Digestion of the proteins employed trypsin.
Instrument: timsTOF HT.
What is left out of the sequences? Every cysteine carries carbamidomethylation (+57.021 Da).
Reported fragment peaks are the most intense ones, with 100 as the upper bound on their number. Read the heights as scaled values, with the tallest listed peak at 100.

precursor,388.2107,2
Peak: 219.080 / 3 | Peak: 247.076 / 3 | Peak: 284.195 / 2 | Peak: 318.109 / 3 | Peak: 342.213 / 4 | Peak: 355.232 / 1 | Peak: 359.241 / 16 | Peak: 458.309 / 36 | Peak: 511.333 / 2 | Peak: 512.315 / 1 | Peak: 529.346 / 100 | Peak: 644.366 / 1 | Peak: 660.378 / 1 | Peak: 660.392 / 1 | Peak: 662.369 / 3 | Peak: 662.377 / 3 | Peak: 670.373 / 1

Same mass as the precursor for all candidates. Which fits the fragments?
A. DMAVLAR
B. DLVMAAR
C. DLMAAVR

Option A, DMAVLAR. Matched fragment ions of the b and y series: 6 for A, 1 for B and 1 for C.

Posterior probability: 99%
Identified fragments: y5 529.346, y4 458.309, y3 359.241, y3-NH3 342.213, b3 318.109, a2 219.080, b2 247.076, y6 660.392, y5-NH3 512.315